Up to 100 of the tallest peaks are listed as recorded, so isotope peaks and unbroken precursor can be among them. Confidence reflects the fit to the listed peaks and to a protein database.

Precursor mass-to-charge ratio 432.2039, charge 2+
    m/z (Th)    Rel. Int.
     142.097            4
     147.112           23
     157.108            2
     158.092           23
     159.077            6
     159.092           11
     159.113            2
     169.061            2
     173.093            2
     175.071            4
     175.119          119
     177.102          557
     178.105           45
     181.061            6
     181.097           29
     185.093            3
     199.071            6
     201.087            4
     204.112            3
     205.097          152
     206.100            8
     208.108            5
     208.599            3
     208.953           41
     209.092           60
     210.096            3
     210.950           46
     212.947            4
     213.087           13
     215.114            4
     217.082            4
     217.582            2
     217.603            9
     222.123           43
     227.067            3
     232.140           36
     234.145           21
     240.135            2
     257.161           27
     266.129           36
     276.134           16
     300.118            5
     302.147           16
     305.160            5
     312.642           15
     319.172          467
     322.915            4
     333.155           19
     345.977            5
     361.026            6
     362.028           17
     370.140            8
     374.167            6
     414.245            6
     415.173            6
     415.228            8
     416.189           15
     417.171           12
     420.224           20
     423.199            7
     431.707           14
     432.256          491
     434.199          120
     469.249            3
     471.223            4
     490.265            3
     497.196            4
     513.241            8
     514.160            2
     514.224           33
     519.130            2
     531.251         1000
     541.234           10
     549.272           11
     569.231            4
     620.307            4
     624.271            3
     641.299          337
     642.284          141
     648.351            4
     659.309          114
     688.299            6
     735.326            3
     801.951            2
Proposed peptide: GFQPDSGR
Estimated confidence: 99%
Not ruled out: nothing close
Mods: none
Calculated monoisotopic mass: 862.3933 Da
Precursor mass error: -0.1 ppm
Explained intensity: 78%
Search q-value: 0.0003
Order taken from the database: G1-F2
Peak identities: 157.11 = y1-H2O, 158.09 = y1-NH3, 175.12 = y1, 177.10 = a2, 178.11 = a2 M+1, 185.09 = internal PD-CO, 205.10 = b2, 206.10 = b2 M+1, 208.60 = y4-H2O^2, 209.09 = y4-NH3^2, 213.09 = internal PD, 215.11 = y2-NH3, 217.60 = y4^2, 232.14 = y2, 266.13 = y5^2, 276.13 = internal FQ, 300.12 = internal PDS, 302.15 = y3-NH3, 305.16 = a3, 319.17 = y3, 333.16 = b3, 416.19 = y4-H2O, 417.17 = y4-NH3, 423.20 = prec-H2O^2, 434.20 = y4, 513.24 = y5-H2O, 514.22 = y5-NH3, 531.25 = y5, 641.30 = y6-H2O, 642.28 = y6-NH3, 659.31 = y6

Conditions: Sample source (organism): Caenorhabditis elegans. Sample conditions: material: whole worm lysate, RNA bait pulldown; time: gravid adult; medium: NGM plates with E. coli HB101. Proteolytic enzyme: trypsin. Spectra were acquired on Q Exactive. The software merged each recognised isotope cluster into one peak at charge 1.